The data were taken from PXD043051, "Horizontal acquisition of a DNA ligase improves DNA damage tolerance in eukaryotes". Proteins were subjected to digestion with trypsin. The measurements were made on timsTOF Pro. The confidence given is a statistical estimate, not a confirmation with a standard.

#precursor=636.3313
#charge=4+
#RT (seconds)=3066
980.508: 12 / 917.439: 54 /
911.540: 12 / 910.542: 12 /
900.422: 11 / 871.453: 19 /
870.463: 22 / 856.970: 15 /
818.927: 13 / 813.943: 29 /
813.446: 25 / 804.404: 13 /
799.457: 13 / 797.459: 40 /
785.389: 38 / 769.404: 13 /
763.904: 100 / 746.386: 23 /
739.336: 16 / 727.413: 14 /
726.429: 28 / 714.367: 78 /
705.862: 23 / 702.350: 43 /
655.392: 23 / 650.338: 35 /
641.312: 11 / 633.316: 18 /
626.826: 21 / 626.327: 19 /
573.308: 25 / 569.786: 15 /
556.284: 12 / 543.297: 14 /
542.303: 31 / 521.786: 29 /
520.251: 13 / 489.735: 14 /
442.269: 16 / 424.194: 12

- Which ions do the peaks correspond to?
  442.27 b4, 556.28 b5-17, 573.31 b5, 633.32 y5, 650.34 y10(2+), 702.35 b6, 705.86 y11-17(2+), 714.37 y11(2+), 746.39 y6, 763.90 y12(2+), 785.39 b7-18, 813.45 y13(2+), 813.94 y13(2+) 13C, 870.46 y14(2+), 900.42 b8-17, 917.44 b8, 980.51 y8

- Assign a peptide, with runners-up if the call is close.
  1. KLEAMETNVVQYRPHIDELEK (confidence 0.99)

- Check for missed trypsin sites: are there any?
  Missed cleavages: 1; C-terminal to K1.